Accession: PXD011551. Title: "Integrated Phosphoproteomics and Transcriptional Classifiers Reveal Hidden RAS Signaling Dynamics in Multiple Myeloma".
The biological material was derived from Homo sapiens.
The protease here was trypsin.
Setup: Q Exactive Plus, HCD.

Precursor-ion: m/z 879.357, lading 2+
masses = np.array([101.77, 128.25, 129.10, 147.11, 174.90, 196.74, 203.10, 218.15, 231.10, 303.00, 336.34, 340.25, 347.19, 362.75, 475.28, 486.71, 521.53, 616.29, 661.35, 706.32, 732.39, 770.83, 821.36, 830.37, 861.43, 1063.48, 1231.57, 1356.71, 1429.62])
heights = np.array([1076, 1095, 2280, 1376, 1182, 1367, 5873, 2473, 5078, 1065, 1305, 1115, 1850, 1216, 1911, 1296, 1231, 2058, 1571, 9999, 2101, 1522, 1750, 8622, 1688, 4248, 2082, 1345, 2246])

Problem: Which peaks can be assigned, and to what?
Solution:
- 129.10: y1-H2O
- 147.11: y1
- 203.10: a2
- 218.15: y2
- 231.10: b2
- 347.19: y3
- 475.28: y4
- 616.29: y12 2+
- 661.35: y6
- 732.39: y7
- 830.37: p-H3PO4 2+
- 861.43: y8
- 1063.48: y10
- 1231.57: y12

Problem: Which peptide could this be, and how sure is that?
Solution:
* TEES(ph)PASDEAGEKEAK [99%]

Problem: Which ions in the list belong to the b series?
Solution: b2.